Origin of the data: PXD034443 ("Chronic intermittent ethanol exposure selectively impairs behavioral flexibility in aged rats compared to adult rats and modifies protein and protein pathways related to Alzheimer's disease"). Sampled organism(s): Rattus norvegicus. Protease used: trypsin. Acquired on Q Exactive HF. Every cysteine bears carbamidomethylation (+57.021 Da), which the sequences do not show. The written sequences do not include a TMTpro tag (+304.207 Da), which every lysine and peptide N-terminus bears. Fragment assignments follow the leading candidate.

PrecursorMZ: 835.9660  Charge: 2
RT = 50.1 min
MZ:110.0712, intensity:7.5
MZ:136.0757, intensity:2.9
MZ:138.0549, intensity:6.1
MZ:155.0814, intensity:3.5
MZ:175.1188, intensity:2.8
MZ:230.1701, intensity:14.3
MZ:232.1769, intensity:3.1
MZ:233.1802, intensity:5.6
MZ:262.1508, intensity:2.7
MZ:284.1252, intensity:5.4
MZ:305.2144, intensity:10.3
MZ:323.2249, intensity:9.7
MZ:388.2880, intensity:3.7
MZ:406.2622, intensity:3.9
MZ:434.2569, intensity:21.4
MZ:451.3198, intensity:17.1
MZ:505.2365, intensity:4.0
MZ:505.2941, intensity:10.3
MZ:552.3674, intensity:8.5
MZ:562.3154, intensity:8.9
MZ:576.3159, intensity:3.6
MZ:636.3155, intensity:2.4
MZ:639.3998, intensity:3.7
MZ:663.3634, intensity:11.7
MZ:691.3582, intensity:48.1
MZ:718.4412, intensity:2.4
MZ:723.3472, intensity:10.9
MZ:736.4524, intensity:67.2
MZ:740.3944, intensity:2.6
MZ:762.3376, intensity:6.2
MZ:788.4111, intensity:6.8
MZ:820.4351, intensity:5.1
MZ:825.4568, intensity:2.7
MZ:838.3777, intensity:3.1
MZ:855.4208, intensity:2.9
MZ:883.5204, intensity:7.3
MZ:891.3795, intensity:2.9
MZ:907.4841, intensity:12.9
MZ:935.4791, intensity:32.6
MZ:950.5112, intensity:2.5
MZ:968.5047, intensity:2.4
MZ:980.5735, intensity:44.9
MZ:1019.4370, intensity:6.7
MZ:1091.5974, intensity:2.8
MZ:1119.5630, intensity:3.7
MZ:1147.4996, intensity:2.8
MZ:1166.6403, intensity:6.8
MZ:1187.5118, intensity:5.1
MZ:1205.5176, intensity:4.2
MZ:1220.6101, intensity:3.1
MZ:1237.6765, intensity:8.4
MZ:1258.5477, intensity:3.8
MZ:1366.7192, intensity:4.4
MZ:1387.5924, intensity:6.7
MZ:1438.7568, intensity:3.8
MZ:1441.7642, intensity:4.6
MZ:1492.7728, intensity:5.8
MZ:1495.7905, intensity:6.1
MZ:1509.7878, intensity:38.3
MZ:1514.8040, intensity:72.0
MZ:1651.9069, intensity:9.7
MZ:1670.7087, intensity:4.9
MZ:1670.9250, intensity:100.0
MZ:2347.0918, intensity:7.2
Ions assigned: 451.32 [y1], 552.37 [y2], 639.40 [y3], 736.45 [y4], 883.52 [y5], 980.57 [y6], 1166.64 [y8], 1237.68 [y9], 434.26 [b1], 505.29 [b2], 562.32 [b3], 691.36 [b4], 788.41 [b5], 935.48 [b6], 1119.56 [b8], 1220.61 [b9], 718.44 [y4-H2O], 1091.60 [y7-H2O], 406.26 [a1], 663.36 [a4], 907.48 [a6], 1670.93 [parent], 284.13 [int(GEP)], 305.21 [tag ion]
Peptide call: EAGEPFPSTK
Confidence: 0.99
Modifications: only the fixed ones
Calculated mass: 1669.9172 Da
Intensity explained: 60%
Bond coverage: 9 of 9
Protein match: Apoptosis-associated tyrosine kinase (Aatk, A0ABK0M0C0)
Taxon: Rattus norvegicus